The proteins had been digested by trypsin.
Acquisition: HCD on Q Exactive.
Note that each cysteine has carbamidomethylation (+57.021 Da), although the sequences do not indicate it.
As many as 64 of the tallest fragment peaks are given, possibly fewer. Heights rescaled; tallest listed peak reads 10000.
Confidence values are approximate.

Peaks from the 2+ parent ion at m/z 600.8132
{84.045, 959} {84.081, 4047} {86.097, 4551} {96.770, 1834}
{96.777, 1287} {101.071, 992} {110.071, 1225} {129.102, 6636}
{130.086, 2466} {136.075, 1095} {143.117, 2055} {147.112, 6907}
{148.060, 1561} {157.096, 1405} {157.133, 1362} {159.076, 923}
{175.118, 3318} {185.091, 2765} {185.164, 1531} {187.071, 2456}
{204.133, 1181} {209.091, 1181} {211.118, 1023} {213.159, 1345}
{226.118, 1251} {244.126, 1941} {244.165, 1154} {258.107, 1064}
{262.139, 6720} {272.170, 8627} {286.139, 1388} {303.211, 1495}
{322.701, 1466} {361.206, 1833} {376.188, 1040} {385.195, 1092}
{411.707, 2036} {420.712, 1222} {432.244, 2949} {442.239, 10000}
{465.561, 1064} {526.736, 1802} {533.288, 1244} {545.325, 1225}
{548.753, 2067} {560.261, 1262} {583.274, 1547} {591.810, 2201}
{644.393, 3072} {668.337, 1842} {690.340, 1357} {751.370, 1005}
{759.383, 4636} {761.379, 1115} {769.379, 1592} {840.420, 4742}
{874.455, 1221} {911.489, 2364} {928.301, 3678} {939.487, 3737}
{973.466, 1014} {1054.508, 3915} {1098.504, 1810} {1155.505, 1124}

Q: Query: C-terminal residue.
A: That is lysine (K).

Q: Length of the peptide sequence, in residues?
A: The peptide has 11 residues.

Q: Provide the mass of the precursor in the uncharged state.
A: A neutral mass of 1199.612 Da follows from (m/z − 1.00728) × 2.

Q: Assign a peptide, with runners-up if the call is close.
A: ARVDPETAVDK 0.99

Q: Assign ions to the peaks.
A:
442.24: b(4)
147.11: y(1)
262.14: y(2)
129.10: y(1)-H2O
840.42: b(8)
759.38: y(7)
84.08: Imm-K-NH3
1054.51: b(10)
939.49: b(9)
432.24: y(4)
130.09: y(1)-NH3
911.49: a(9)
591.81: precursor-H2O++
411.71: b(8)-H2O++
244.13: y(2)-H2O
668.34: b(6)
361.21: y(3)
769.38: b(7)
286.14: int. AVD
533.29: y(5)
420.71: b(8)++
385.20: b(7)++
376.19: b(7)-H2O++
211.12: b(2)-NH3
973.47: y(9)
751.37: b(7)-H2O
84.05: Imm-E-H2O

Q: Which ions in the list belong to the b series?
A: b4, b6, b7, b8, b9 and b10.

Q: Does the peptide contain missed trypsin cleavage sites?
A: Yes: after R2 (1 in all).